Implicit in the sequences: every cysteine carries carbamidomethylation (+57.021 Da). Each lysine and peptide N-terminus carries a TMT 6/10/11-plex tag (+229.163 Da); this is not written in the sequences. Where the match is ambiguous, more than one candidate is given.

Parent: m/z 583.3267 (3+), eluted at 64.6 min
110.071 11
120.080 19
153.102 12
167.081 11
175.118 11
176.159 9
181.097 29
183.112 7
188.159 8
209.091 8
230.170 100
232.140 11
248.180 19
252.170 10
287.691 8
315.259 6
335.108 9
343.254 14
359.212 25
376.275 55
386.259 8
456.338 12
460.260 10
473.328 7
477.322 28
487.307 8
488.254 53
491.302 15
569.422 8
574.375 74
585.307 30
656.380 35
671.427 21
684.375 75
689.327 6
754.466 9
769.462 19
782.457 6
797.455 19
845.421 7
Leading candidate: EEPVIVT[+79.9663]PPTK
Estimated confidence: 99%
Other possibilities: none
Mods: phosphorylation on T7 | Calculated monoisotopic mass: 1746.9574 Da | Matched intensity: 67% | Bond coverage: 9 of 10 | Stretches of unproven order: V6-T7
Matched peaks:
* 230.17 = cleaved tag
* 287.69 = y3^2+
* 359.21 = b1
* 376.28 = y1
* 460.26 = a2
* 477.32 = y2
* 488.25 = b2
* 574.38 = y3
* 585.31 = b3
* 656.38 = a4
* 671.43 = y4
* 684.38 = b4
* 754.47 = y5-98
* 769.46 = a5
* 797.46 = b5

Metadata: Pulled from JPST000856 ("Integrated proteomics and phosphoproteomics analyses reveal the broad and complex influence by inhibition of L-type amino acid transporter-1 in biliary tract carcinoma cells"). Origin (species): Homo sapiens. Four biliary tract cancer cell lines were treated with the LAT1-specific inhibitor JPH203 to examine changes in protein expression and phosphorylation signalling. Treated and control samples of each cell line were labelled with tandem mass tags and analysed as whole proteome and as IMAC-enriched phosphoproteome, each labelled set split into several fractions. Conditions of this sample: strain: KKU-100; material: biliary tract cancer cells; extract: IMAC phosphopeptide enrichment. Proteins were digested with trypsin. Run on Q Exactive.